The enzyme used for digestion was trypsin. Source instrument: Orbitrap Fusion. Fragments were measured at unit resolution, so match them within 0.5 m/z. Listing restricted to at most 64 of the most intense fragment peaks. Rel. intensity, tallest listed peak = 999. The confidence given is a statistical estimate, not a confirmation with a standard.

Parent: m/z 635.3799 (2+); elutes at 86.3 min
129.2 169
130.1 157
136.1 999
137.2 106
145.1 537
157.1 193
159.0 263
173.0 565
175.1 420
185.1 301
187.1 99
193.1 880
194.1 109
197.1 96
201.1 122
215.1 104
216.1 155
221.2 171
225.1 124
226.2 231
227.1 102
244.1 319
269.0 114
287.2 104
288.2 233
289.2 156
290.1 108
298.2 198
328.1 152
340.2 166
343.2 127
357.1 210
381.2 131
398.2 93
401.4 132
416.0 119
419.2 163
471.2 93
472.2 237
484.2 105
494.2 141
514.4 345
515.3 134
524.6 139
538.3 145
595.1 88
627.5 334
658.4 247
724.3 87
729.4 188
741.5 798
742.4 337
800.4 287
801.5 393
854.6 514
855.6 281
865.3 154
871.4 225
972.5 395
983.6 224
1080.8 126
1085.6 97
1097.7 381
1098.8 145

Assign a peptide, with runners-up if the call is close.
* ALITAAAADLLAR (confidence 0.99)

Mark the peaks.
a_2 or y_1-18 (157.1), y_1 (175.1), b_2 (185.1), b_3 (298.2), b_4-18 (381.2), y_4 (472.2), y_6 (658.4), y_7 (729.4), y_8 (800.4), y_9 (871.4), y_10 (972.5), y_11 (1085.6)

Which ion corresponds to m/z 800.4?
For m/z 800.4, the assignment is y_8: the last 8 residues (AAADLLAR), charge 1+.